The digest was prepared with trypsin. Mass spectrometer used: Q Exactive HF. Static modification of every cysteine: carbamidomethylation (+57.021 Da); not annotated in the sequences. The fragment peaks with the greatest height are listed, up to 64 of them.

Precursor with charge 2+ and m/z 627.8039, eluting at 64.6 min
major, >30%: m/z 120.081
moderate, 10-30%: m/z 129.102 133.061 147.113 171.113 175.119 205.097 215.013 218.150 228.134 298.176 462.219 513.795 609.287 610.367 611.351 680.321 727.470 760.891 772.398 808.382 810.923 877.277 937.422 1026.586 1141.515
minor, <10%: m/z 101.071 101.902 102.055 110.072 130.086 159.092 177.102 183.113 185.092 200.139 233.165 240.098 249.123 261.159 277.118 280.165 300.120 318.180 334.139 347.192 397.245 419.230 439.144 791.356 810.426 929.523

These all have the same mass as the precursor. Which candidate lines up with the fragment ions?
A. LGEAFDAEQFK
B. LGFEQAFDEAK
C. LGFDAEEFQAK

LGFEQAFDEAK, labeled B. Matched b and y ions stand at 3 for A, 11 for B and 6 for C.

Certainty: 0.99
Annotation: imm(Q) = 101.07, imm(E) = 102.06, imm(F) = 120.08, y_1-H2O+ = 129.10, y_1-NH3+ = 130.09, y_1+ = 147.11, b_2+ = 171.11, internal GF-CO = 177.10, y_2-H2O+ = 200.14, internal GF = 205.10, y_2+ = 218.15, internal FE-CO = 249.12, internal FE = 277.12, b_3+ = 318.18, internal GFE = 334.14, y_3+ = 347.19, y_4+ = 462.22, y_5+ = 609.29, y_6+ = 680.32, y_7-NH3+ = 791.36, y_7+ = 808.38, y_8+ = 937.42, y_10+ = 1141.52